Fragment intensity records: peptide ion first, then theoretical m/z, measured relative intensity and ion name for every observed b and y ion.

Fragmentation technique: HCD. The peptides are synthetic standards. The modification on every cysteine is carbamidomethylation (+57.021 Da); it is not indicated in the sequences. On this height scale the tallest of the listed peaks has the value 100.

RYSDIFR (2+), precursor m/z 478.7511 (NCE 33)
pic 175.119 intensité 72 y1
pic 320.172 intensité 3 b2
pic 322.187 intensité 5 y2
pic 407.204 intensité 2 b3
pic 435.271 intensité 67 y3
pic 522.231 intensité 100 b4
pic 550.298 intensité 4 y4
pic 635.315 intensité 41 b5
pic 637.330 intensité 21 y5
pic 782.383 intensité 18 b6
pic 800.394 intensité 33 y6

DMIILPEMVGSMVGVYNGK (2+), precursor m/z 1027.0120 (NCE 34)
pic 147.113 intensité 1 y1
pic 204.134 intensité 6 y2
pic 247.075 intensité 79 b2
pic 318.177 intensité 10 y3
pic 360.159 intensité 100 b3
pic 473.243 intensité 26 b4
pic 481.241 intensité 19 y4
pic 580.309 intensité 4 y5
pic 586.327 intensité 2 b5
pic 621.305 intensité 1 y12++
pic 637.330 intensité 20 y6
pic 683.380 intensité 1 b6
pic 734.352 intensité 1 y14++
pic 736.399 intensité 10 y7
pic 790.894 intensité 1 y15++
pic 867.439 intensité 5 y8
pic 943.463 intensité 1 b8
pic 954.471 intensité 5 y9
pic 1011.493 intensité 18 y10
pic 1042.531 intensité 1 b9
pic 1110.561 intensité 7 y11
pic 1241.602 intensité 5 y12
pic 1370.644 intensité 2 y13
pic 1467.697 intensité 25 y14
pic 1580.781 intensité 3 y15
pic 1693.865 intensité 1 y16

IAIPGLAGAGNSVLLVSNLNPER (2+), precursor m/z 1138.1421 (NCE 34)
pic 175.119 intensité 39 y1
pic 185.128 intensité 56 b2
pic 401.214 intensité 40 y3
pic 452.287 intensité 27 b5
pic 515.257 intensité 25 y4
pic 628.341 intensité 12 y5
pic 742.384 intensité 15 y6
pic 829.416 intensité 95 y7
pic 928.485 intensité 60 y8
pic 989.539 intensité 20 y20++
pic 1041.569 intensité 57 y9
pic 1154.653 intensité 100 y10
pic 1253.721 intensité 37 y11
pic 1340.753 intensité 37 y12
pic 1454.796 intensité 25 y13
pic 1511.818 intensité 76 y14
pic 1582.855 intensité 20 y15
pic 1639.876 intensité 78 y16
pic 1710.913 intensité 48 y17
pic 1978.072 intensité 29 y20

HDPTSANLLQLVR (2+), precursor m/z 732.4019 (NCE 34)
pic 175.119 intensité 18 y1
pic 253.093 intensité 78 b2
pic 274.187 intensité 1 y2
pic 387.271 intensité 1 y3
pic 515.330 intensité 3 y4
pic 606.359 intensité 3 y11++
pic 628.414 intensité 3 y5
pic 741.498 intensité 2 y6
pic 836.390 intensité 1 b8
pic 855.541 intensité 5 y7
pic 926.578 intensité 5 y8
pic 1013.610 intensité 9 y9
pic 1114.658 intensité 9 y10
pic 1211.711 intensité 100 y11
pic 1289.685 intensité 1 b12
pic 1326.738 intensité 12 y12

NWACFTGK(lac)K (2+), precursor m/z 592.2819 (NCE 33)
pic 147.113 intensité 22 y1
pic 301.130 intensité 100 b2
pic 347.229 intensité 40 y2
pic 372.167 intensité 50 b3
pic 404.250 intensité 74 y3
pic 505.298 intensité 88 y4
pic 652.366 intensité 85 y5
pic 780.313 intensité 1 b6
pic 883.434 intensité 3 y7

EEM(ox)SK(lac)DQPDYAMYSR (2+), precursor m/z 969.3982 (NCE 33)
pic 175.119 intensité 27 y1
pic 259.092 intensité 29 b2
pic 262.151 intensité 20 y2
pic 406.128 intensité 12 b3
pic 425.214 intensité 27 y3
pic 556.255 intensité 15 y4
pic 627.292 intensité 19 y5
pic 790.355 intensité 33 y6
pic 905.382 intensité 13 y7
pic 1002.435 intensité 100 y8
pic 1130.494 intensité 29 y9
pic 1245.521 intensité 40 y10
pic 1532.669 intensité 17 y12

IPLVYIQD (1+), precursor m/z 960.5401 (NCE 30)
pic 211.144 intensité 83 b2
pic 262.103 intensité 34 y2
pic 324.228 intensité 62 b3
pic 375.187 intensité 12 y3
pic 423.297 intensité 74 b4
pic 538.251 intensité 9 y4
pic 586.360 intensité 100 b5
pic 699.444 intensité 19 b6
pic 827.503 intensité 8 b7
pic 847.456 intensité 9 y7

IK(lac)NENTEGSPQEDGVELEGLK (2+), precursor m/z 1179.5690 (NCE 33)
pic 314.207 intensité 100 b2
pic 317.218 intensité 48 y3
pic 688.388 intensité 59 y6
pic 844.477 intensité 95 y8
pic 1313.658 intensité 72 y12

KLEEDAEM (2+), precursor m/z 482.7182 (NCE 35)
pic 150.058 intensité 100 y1
pic 242.186 intensité 4 b2
pic 279.101 intensité 2 y2
pic 371.229 intensité 6 b3
pic 500.271 intensité 6 b4
pic 615.298 intensité 14 b5
pic 686.336 intensité 17 b6
pic 815.378 intensité 10 b7